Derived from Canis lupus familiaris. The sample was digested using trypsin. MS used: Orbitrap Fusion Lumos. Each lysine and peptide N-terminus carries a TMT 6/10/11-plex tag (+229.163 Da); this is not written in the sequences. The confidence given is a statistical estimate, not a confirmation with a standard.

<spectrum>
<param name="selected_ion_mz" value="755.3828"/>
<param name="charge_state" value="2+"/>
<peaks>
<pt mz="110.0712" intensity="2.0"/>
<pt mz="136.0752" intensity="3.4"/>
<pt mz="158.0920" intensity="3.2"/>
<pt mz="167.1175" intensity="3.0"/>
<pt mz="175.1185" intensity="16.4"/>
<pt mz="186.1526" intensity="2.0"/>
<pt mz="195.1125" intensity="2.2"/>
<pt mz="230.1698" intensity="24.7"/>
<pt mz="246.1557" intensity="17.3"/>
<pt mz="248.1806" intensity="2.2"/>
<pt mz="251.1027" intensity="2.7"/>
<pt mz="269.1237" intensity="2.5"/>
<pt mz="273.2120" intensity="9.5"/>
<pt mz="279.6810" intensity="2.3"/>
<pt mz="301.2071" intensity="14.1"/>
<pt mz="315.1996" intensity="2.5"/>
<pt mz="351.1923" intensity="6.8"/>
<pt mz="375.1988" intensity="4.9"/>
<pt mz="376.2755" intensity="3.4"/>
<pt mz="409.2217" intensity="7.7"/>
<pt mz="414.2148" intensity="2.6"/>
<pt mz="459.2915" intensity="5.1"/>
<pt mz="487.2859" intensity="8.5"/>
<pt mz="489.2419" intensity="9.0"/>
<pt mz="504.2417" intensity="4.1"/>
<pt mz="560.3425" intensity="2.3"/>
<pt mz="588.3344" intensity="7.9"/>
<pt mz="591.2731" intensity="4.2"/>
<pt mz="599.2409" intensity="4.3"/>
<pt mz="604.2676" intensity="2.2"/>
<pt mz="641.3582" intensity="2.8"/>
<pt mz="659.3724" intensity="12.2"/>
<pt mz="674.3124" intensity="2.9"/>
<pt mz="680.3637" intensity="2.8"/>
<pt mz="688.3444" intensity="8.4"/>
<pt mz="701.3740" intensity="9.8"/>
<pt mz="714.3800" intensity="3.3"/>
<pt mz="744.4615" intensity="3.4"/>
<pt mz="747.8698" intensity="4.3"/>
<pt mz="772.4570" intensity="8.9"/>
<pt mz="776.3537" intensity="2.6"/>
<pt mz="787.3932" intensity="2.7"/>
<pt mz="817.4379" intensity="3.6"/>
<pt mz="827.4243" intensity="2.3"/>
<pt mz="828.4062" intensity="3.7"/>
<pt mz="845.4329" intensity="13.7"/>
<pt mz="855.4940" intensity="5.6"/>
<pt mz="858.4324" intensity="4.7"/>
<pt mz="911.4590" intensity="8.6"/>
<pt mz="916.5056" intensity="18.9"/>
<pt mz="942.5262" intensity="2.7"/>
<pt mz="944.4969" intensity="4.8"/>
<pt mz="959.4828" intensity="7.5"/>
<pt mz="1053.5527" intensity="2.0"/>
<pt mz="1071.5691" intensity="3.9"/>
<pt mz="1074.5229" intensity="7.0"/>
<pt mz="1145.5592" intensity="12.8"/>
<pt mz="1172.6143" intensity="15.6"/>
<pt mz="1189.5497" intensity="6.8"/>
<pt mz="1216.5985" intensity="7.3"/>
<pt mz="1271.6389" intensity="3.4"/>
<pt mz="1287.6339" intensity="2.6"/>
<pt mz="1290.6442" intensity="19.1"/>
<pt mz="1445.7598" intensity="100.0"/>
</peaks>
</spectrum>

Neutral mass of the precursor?
With 1.00728 as the proton mass, (m/z − 1.00728) × 2 = 1508.751 Da.

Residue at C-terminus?
Arginine (R).

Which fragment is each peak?
* 175.1185 = y1 +R
* 375.1988 = y3 +AE
* 504.2417 = y4 +E
* 591.2731 = y5 +S
* 301.2071 = b1 +A
* 487.2859 = b2 +W
* 588.3344 = b3 +T
* 659.3724 = b4 +A
* 772.4570 = b5 +L
* 158.0920 = y1-NH3
* 674.3124 = y6-CH4SO
* 787.3932 = y7-CH4SO
* 858.4324 = y8-CH4SO
* 959.4828 = y9-CH4SO
* 1145.5592 = y10-CH4SO
* 641.3582 = b4-H2O
* 855.4940 = b6-CH4SO
* 942.5262 = b7-CH4SO
* 1071.5691 = b8-CH4SO
* 1271.6389 = b10-CH4SO
* 273.2120 = a1
* 459.2915 = a2
* 560.3425 = a3
* 744.4615 = a5
* 230.1698 = whole tag

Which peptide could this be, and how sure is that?
AWTALM(ox)SEAER
Reliability: 0.99
Other candidates: none

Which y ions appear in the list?
y1, y3, y4 and y5.